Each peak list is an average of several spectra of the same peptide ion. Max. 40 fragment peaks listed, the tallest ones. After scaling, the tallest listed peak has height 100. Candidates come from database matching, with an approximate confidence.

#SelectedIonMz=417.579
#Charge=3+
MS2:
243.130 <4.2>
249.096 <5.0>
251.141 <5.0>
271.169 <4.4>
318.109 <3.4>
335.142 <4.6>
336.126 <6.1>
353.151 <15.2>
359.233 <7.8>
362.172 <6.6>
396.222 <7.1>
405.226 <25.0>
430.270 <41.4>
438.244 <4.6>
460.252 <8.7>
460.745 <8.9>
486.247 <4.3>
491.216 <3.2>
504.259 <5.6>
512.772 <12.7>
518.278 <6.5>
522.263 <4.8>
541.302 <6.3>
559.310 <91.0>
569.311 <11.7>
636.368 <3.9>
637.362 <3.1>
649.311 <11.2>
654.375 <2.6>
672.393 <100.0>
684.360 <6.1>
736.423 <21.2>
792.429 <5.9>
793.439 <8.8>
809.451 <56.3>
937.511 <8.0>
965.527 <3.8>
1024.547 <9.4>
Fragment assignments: 359.233 -> y3 +AIR | 430.270 -> y4 +A | 559.310 -> y5 +E | 672.393 -> y6 +L | 809.451 -> y7 +H | 405.226 -> y7++ | 937.511 -> y8 +Q | 1024.547 -> y9 +S | 512.772 -> y9++ | 569.311 -> y10++ +L | 271.169 -> y2-NH3 | 541.302 -> y5-H2O | 654.375 -> y6-H2O | 792.429 -> y7-NH3 | 396.222 -> y7-H2O++ | 460.252 -> y8-H2O++ | 460.745 -> y8-NH3++ | 504.259 -> y9-NH3++ | 243.130 -> int(LE) | 335.142 -> int(SQH-H2O) | 353.151 -> int(SQH)
Rank 1: LLSQHLEAAIR
Posterior probability: 99%
Also possible: -
Formula: C55H95N17O16
Cleavages seen: 8 of 10

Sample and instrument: Taxon: Zea mays. Fragmented using CID.